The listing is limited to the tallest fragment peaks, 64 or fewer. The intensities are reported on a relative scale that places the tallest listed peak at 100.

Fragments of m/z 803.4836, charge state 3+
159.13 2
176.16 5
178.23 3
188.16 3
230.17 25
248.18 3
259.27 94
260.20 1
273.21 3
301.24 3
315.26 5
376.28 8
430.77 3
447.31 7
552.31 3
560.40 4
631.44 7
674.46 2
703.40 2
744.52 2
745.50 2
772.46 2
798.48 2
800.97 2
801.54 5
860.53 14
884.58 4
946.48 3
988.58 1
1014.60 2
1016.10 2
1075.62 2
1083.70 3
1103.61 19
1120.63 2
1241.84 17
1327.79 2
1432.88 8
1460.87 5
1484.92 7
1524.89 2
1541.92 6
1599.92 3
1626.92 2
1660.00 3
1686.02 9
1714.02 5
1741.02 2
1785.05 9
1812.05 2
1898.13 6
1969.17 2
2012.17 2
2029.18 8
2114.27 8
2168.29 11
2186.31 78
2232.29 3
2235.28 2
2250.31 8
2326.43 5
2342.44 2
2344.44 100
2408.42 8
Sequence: (+229.16)-SK(+229.16)ADQDK(+229.16)M(+15.99)GIALAK(+229.16)
Confidence: 0.90
Elemental formula: C94[13C]16H190N22[15N]4O30S | Precursor error: +0.4 ppm | Share of listed intensity explained: 29% | Cleavages seen: 12 of 13 | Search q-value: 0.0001 | Source protein: Elongation factor G (fusA, P80868) | Location: 415-428 | Residues whose order the peaks leave open: S1-K2
Assignments:
159.13 2 ?
176.16 5 ?
178.23 3 ?
188.16 3 ?
230.17 25 tag ion
248.18 3 ?
259.27 94 ?
260.20 1 ?
273.21 3 ?
301.24 3 ?
315.26 5 ?
376.28 8 y1+
430.77 3 b4++
447.31 7 y2+
552.31 3 b6++
560.40 4 y3+
631.44 7 y4+
674.46 2 b2+
703.40 2 ?
744.52 2 y5+
745.50 2 b3+
772.46 2 ?
798.48 2 ?
800.97 2 ?
801.54 5 y6+
860.53 14 b4+
884.58 4 y7-CH4SO+
946.48 3 ?
988.58 1 b5+
1014.60 2 ?
1016.10 2 ?
1075.62 2 a6+
1083.70 3 ?
1103.61 19 b6+
1120.63 2 ?
1241.84 17 y8-CH4SO+
1327.79 2 ?
1432.88 8 a7+
1460.87 5 b7+
1484.92 7 y10-CH4SO+
1524.89 2 ?
1541.92 6 ?
1599.92 3 ?
1626.92 2 ?
1660.00 3 ?
1686.02 9 ?
1714.02 5 b10-CH4SO+
1741.02 2 ?
1785.05 9 b11-CH4SO+
1812.05 2 ?
1898.13 6 b12-CH4SO+
1969.17 2 b13-CH4SO+
2012.17 2 ?
2029.18 8 ?
2114.27 8 ?
2168.29 11 ?
2186.31 78 ?
2232.29 3 ?
2235.28 2 ?
2250.31 8 ?
2326.43 5 ?
2342.44 2 ?
2344.44 100 ?
2408.42 8 ?

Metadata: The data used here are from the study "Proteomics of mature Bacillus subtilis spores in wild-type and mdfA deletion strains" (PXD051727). The specimen is from Bacillus subtilis PY79. Recorded for this sample: strain: PY79; material: mature spores; extract: high pH reversed-phase peptide fraction; fraction: 6. Cleavage enzyme: trypsin. The mass spectrometer used for acquisition was Orbitrap Fusion.